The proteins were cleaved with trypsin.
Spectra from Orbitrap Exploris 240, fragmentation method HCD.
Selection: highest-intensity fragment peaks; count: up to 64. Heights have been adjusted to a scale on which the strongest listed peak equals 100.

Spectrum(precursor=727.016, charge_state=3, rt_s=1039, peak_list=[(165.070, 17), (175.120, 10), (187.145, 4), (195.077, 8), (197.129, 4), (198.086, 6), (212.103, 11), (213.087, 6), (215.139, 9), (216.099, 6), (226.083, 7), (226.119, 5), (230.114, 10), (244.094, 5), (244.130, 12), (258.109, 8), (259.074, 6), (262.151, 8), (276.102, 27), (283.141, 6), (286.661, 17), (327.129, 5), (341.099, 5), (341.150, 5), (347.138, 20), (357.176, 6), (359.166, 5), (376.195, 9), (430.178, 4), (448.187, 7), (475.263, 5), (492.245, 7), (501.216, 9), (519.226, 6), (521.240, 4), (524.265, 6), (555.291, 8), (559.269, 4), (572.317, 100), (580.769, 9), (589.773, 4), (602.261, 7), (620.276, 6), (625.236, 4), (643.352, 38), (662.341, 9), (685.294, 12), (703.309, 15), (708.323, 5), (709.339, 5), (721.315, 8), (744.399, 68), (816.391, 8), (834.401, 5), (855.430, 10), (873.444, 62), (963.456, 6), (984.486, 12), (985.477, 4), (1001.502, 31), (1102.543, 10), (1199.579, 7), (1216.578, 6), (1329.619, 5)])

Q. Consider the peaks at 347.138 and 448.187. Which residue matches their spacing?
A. For a gap of 101.049, the match is threonine (T), with residue mass 101.048.

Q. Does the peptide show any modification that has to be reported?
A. Yes, the following: oxidation on M1.

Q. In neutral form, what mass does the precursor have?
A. A neutral mass of 2178.026 Da follows from (m/z − 1.00728) × 3.

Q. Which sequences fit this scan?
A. M[Oxidation]QATATTLENTQETAPVNSR
How sure: 0.99

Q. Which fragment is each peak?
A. 175.120 is y1; 187.145 is TL-CO internal; 197.129 is PV internal; 198.086 is NT-H2O internal; 212.103 is b2-CH4SO; 215.139 is TL internal; 216.099 is NT internal; 226.083 is EN-H2O internal; 226.119 is ATA-H2O internal; 230.114 is TQ internal; 244.094 is EN internal; 244.130 is ATA internal; 258.109 is QE internal; 259.074 is b2-NH3; 262.151 is y2; 276.102 is b2; 283.141 is b3-CH4SO; 286.661 is y5++; 347.138 is b3; 357.176 is LEN internal; 359.166 is y3-NH3; 376.195 is y3; 430.178 is b4-H2O; 448.187 is b4; 475.263 is y4; 492.245 is y9-H2O++; 501.216 is b5-H2O; 519.226 is b5; 555.291 is y5-NH3; 572.317 is y5; 602.261 is b6-H2O; 620.276 is b6; 643.352 is y6; 703.309 is b7-H2O; 721.315 is b7; 744.399 is y7; 816.391 is b8-H2O; 834.401 is b8; 855.430 is y8-H2O; 873.444 is y8; 963.456 is b9; 984.486 is y9-NH3; 1001.502 is y9; 1102.543 is y10; 1199.579 is y11-NH3; 1216.578 is y11

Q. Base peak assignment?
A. The peak at m/z 572.317 is the ion y5, which here means the last 5 residues (PVNSR), charge 1+.

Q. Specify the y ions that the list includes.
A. y1, y2, y3, y4, y5, y6, y7, y8, y9, y10 and y11.